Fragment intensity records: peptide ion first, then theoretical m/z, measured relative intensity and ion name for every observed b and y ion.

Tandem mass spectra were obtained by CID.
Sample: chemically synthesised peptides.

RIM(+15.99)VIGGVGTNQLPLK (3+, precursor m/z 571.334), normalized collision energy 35
260.197 / 0.02 "y2"
315.194 / 0.03 "b5 2+"
343.705 / 0.03 "b6 2+"
357.250 / 0.50 "y3"
372.215 / 0.06 "b7 2+"
407.245 / 0.04 "y7 2+"
417.228 / 0.03 "b3"
421.749 / 0.24 "b8 2+"
435.756 / 0.16 "y8 2+"
450.260 / 0.13 "b9 2+"
470.334 / 0.14 "y4"
485.290 / 0.04 "y9 2+"
500.784 / 0.13 "b10 2+"
513.801 / 0.05 "y10 2+"
516.296 / 0.08 "b4"
542.311 / 0.07 "y11 2+"
557.805 / 0.09 "b11 2+"
598.392 / 0.06 "y5"
621.835 / 0.29 "b12 2+"
629.380 / 0.10 "b5"
648.388 / 0.02 "y13 2+"
678.377 / 1.00 "b13 2+"
686.402 / 0.07 "b6"
712.435 / 0.10 "y6"
721.905 / 0.03 "y14 2+"
726.903 / 0.06 "b14 2+"
743.423 / 0.32 "b7"
778.447 / 0.02 "y15 2+"
783.445 / 0.23 "b15 2+"
813.483 / 0.07 "y7"
842.492 / 0.21 "b8"
870.504 / 0.16 "y8"
899.513 / 0.03 "b9"

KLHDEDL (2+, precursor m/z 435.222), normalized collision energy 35
132.102 / 0.05 "y1"
242.186 / 0.04 "b2"
247.129 / 0.17 "y2"
312.161 / 0.05 "b5 2+"
369.674 / 1.00 "b6 2+"
371.174 / 0.20 "y6 2+"
376.171 / 0.15 "y3"
379.245 / 0.30 "b3"
491.198 / 0.06 "y4"
494.272 / 0.22 "b4"
623.315 / 0.11 "b5"
628.257 / 0.10 "y5"
738.342 / 0.22 "b6"
741.341 / 0.02 "y6"

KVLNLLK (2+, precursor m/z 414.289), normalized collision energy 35
147.113 / 0.18 "y1"
228.171 / 0.12 "b2"
244.166 / 0.06 "y4 2+"
260.197 / 0.21 "y2"
284.694 / 0.03 "b5 2+"
300.708 / 0.05 "y5 2+"
341.255 / 0.08 "b3"
350.242 / 0.03 "y6 2+"
373.281 / 0.38 "y3"
455.298 / 1.00 "b4"
487.324 / 0.16 "y4"
568.382 / 0.24 "b5"
600.408 / 0.21 "y5"
681.466 / 0.44 "b6"
699.476 / 0.05 "y6"

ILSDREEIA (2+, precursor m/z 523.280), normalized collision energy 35
203.139 / 0.07 "y2"
227.175 / 0.23 "b2"
314.207 / 0.03 "b3"
410.196 / 0.02 "y7 2+"
422.214 / 0.24 "b7 2+"
429.234 / 0.01 "b4"
461.224 / 0.01 "y4"
466.738 / 0.06 "y8 2+"
478.756 / 1.00 "b8 2+"
585.336 / 0.02 "b5"
617.325 / 0.03 "y5"
714.378 / 0.03 "b6"
732.352 / 0.03 "y6"
819.384 / 0.77 "y7"
843.421 / 0.57 "b7"
932.468 / 0.04 "y8"
956.505 / 0.04 "b8"

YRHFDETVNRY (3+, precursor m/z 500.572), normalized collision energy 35
182.081 / 0.13 "y1"
229.119 / 0.03 "b3 2+"
276.150 / 0.03 "y4 2+"
302.653 / 0.10 "b4 2+"
320.172 / 0.06 "b2"
326.674 / 0.02 "y5 2+"
338.182 / 0.04 "y2"
360.167 / 1.00 "b5 2+"
424.688 / 0.47 "b6 2+"
452.225 / 0.54 "y3"
457.231 / 0.26 "b3"
475.212 / 0.39 "b7 2+"
522.243 / 0.03 "y8 2+"
524.746 / 0.12 "b8 2+"
551.294 / 0.40 "y4"
581.767 / 0.04 "b9 2+"
590.773 / 0.04 "y9 2+"
604.299 / 0.06 "b4"
652.341 / 0.29 "y5"
659.818 / 0.03 "b10 2+"
668.823 / 0.04 "y10 2+"
719.326 / 0.07 "b5"
781.384 / 0.26 "y6"
848.369 / 0.05 "b6"
896.411 / 0.07 "y7"
949.416 / 0.02 "b7"

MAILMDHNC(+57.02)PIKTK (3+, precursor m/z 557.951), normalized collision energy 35
203.085 / 0.09 "b2"
316.169 / 0.08 "b3"
429.253 / 0.03 "b4"
499.266 / 0.06 "y8 2+"
543.730 / 0.03 "b9 2+"
586.392 / 0.04 "y5"
622.300 / 0.28 "y10 2+"
678.842 / 0.63 "y11 2+"
735.384 / 1.00 "y12 2+"
763.370 / 0.02 "b13 2+"
770.902 / 0.53 "y13 2+"

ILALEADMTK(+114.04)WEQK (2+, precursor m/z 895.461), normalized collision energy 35
275.171 / 0.08 "y2"
298.213 / 0.15 "b3"
404.214 / 0.19 "y3"
411.297 / 0.07 "b4"
532.763 / 0.02 "y7 2+"
540.339 / 0.10 "b5"
590.293 / 0.88 "y4"
600.818 / 0.02 "b10 2+"
611.376 / 0.15 "b6"
625.795 / 0.16 "y9 2+"
690.317 / 0.10 "y10 2+"
693.858 / 0.02 "b11 2+"
726.403 / 0.40 "b7"
746.859 / 0.29 "y11 2+"
758.379 / 0.08 "b12 2+"
782.377 / 0.80 "y12 2+"
822.409 / 0.08 "b13 2+"
832.431 / 0.63 "y5"
838.919 / 1.00 "y13 2+"
857.444 / 0.21 "b8"
933.479 / 0.66 "y6"
958.491 / 0.13 "b9"
1064.519 / 0.51 "y7"
1179.546 / 0.62 "y8"
1200.629 / 0.42 "b10"
1250.583 / 0.78 "y9"
1379.626 / 0.46 "y10"
1386.709 / 0.20 "b11"
1492.710 / 0.12 "y11"
1515.751 / 0.21 "b12"
1563.747 / 0.10 "y12"
1643.810 / 0.12 "b13"

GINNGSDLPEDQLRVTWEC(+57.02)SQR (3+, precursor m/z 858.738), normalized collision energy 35
399.199 / 0.01 "b4"
550.240 / 0.02 "y4"
611.293 / 0.03 "y9 2+"
658.279 / 0.02 "b7"
667.835 / 0.02 "y10 2+"
679.283 / 0.03 "y5"
731.865 / 0.04 "y11 2+"
755.368 / 0.03 "b14 2+"
771.363 / 0.04 "b8"
789.378 / 0.05 "y12 2+"
804.902 / 0.03 "b15 2+"
865.362 / 0.03 "y6"
902.426 / 1.00 "y14 2+"
948.466 / 0.01 "b17 2+"
958.968 / 0.24 "y15 2+"
966.410 / 0.03 "y7"
1016.481 / 0.28 "y16 2+"
1059.997 / 0.19 "y17 2+"
1065.478 / 0.01 "y8"
1088.508 / 0.30 "y18 2+"
1136.519 / 0.04 "b20 2+"
1145.530 / 0.17 "y19 2+"
1202.551 / 0.10 "y20 2+"

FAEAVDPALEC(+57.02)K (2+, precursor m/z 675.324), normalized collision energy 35
219.113 / 0.08 "b2"
307.143 / 0.10 "y2"
348.155 / 0.11 "b3"
359.184 / 0.01 "y6 2+"
416.697 / 0.02 "y7 2+"
419.193 / 0.22 "b4"
436.186 / 0.13 "y3"
466.231 / 0.01 "y8 2+"
518.261 / 0.33 "b5"
549.270 / 0.08 "y4"
566.271 / 0.18 "y10 2+"
601.790 / 0.06 "y11 2+"
620.307 / 0.03 "y5"
633.288 / 0.39 "b6"
717.360 / 0.67 "y6"
801.378 / 0.06 "b8"
832.387 / 1.00 "y7"
914.462 / 0.12 "b9"
931.455 / 0.52 "y8"
1002.492 / 0.30 "y9"
1043.504 / 0.15 "b10"
1131.535 / 0.16 "y10"
1202.572 / 0.03 "y11"
1203.535 / 0.08 "b11"

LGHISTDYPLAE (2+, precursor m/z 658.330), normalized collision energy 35
219.098 / 0.07 "y2"
308.172 / 0.02 "b3"
332.182 / 0.01 "y3"
421.256 / 0.03 "b4"
429.234 / 0.41 "y4"
492.743 / 0.12 "b9 2+"
508.288 / 0.02 "b5"
549.285 / 0.15 "b10 2+"
584.803 / 1.00 "b11 2+"
592.298 / 0.11 "y5"
601.788 / 0.02 "y11 2+"
609.336 / 0.03 "b6"
707.325 / 0.02 "y6"
724.362 / 0.11 "b7"
808.372 / 0.02 "y7"
887.426 / 0.63 "b8"
895.404 / 0.04 "y8"
984.479 / 0.03 "b9"
1097.563 / 0.32 "b10"
1168.600 / 0.08 "b11"

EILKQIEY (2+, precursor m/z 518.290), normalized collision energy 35
182.081 / 1.00 "y1"
243.134 / 0.13 "b2"
311.124 / 0.41 "y2"
340.684 / 0.09 "y5 2+"
356.218 / 0.06 "b3"
397.226 / 0.11 "y6 2+"
424.208 / 0.13 "y3"
427.753 / 0.19 "b7 2+"
484.313 / 0.04 "b4"
552.266 / 0.22 "y4"
612.372 / 0.06 "b5"
680.361 / 0.57 "y5"
725.456 / 0.30 "b6"
793.445 / 0.35 "y6"
854.498 / 0.87 "b7"

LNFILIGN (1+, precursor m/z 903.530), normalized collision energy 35
375.203 / 0.07 "b3"
416.250 / 0.07 "y4"
488.287 / 0.18 "b4"
529.334 / 0.02 "y5"
601.371 / 0.58 "b5"
676.403 / 0.06 "y6"
714.455 / 1.00 "b6"
771.476 / 0.53 "b7"
790.446 / 0.02 "y7"

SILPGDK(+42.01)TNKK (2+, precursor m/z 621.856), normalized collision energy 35
201.123 / 0.07 "b2"
314.207 / 0.05 "b3"
416.730 / 0.01 "y7 2+"
465.256 / 1.00 "y8 2+"
490.298 / 0.01 "y4"
521.798 / 0.53 "y9 2+"
583.309 / 0.02 "b6"
660.404 / 0.07 "y5"
775.431 / 0.02 "y6"
832.452 / 0.04 "y7"
929.505 / 0.66 "y8"
1042.589 / 0.05 "y9"

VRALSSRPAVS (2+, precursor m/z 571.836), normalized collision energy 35
205.118 / 0.03 "y2"
256.177 / 0.19 "b2"
265.158 / 0.02 "y5 2+"
327.214 / 0.06 "b3"
352.190 / 0.02 "y7 2+"
373.208 / 0.14 "y4"
385.735 / 0.59 "b7 2+"
434.262 / 0.03 "b8 2+"
440.298 / 0.13 "b4"
444.251 / 0.03 "y9 2+"
469.780 / 0.49 "b9 2+"
519.314 / 1.00 "b10 2+"
522.301 / 0.08 "y10 2+"
527.330 / 0.11 "b5"
529.309 / 0.32 "y5"
614.362 / 0.06 "b6"
616.341 / 0.13 "y6"
703.373 / 0.38 "y7"
770.463 / 0.16 "b7"
816.457 / 0.30 "y8"
887.495 / 0.98 "y9"
938.553 / 0.03 "b9"